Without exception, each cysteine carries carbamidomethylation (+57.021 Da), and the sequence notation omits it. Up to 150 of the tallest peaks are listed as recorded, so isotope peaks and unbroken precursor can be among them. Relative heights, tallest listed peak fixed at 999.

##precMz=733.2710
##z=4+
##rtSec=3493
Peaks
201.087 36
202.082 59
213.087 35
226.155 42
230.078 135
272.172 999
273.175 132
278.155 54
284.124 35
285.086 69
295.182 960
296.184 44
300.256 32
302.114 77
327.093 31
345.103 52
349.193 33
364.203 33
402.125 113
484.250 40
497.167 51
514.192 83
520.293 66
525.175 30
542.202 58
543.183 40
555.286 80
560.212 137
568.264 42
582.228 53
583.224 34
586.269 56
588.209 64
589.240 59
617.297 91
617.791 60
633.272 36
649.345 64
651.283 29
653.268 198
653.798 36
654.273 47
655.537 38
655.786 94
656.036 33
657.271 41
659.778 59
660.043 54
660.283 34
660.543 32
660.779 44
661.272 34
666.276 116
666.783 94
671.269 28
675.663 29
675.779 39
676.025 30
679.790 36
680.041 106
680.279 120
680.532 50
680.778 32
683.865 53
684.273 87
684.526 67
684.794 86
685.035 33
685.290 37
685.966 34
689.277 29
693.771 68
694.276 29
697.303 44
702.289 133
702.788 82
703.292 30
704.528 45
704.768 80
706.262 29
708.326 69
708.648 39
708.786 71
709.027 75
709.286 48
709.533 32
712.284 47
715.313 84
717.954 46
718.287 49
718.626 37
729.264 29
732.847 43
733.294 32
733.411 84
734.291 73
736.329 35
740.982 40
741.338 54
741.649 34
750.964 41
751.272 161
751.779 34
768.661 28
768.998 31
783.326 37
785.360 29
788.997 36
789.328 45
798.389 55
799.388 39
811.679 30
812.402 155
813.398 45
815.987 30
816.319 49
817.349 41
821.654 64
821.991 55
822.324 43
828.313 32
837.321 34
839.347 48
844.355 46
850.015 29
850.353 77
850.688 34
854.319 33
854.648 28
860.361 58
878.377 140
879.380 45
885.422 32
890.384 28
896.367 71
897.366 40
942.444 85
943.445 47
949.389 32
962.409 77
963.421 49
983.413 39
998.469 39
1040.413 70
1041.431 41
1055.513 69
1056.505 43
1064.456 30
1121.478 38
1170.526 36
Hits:
1. WDET(+79.97)PKT(+79.97)ERDT(+79.97)PGHGSGWAET(+79.97)PR (high, 95%)
Modifications: phosphorylation on T4, phosphorylation on T7, phosphorylation on T11 and phosphorylation on T21
Intensity explained: 30%
Cleavages seen: 11 of 22
Protein match: Splicing factor 3B subunit 1 (SF3B1, O75533)
Protein positions: 293-315
Taxon: Homo sapiens
Residues whose order the peaks leave open: W1-D2, E3-K6, T7-T11, P12-G13, E20-T21, P22-R23
Ions assigned: y2 at 272.172 | y5 at 653.268 | b11-H3PO4²⁺ at 751.272 | y2 13C at 273.175 | y12²⁺ at 666.276 | y12²⁺ 13C at 666.783 | y12-H3PO4²⁺ at 617.297 | y9-H3PO4 at 942.444 | b4-H3PO4 at 514.192 | y5-H3PO4 at 555.286 | b2 at 302.114 | prec-H3PO4⁴⁺ at 708.786 | y7 at 896.367 | y9 at 1040.413 | y10²⁺ at 589.240 | internal-GSG at 202.082 | y7-H3PO4 at 798.389 | y4 at 582.228 | y6 at 839.347 | y9-H3PO4 13C at 943.445 | y5 13C at 654.273 | y12-H2O²⁺ at 657.271 | y7 13C at 897.366 | y4-H3PO4 at 484.250 | y7-H3PO4 13C at 799.388 | y8 at 983.413 | b6 at 837.321 | b11-H3PO4²⁺ 13C at 751.779 | b13-H3PO4²⁺ at 828.313 | y8-H3PO4 at 885.422

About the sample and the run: The material is from Homo sapiens. Recorded for this sample: strain: Jurkat (CD22BBz CAR clone) co-incubated with NALM6; material: cells; time: 15 min co-incubation; extract: phosphopeptides (TiO2 and Fe-NTA enrichment); fraction: high pH fraction 5. The protease used was trypsin. Fragmentation by HCD; spectra measured on Q Exactive HF-X.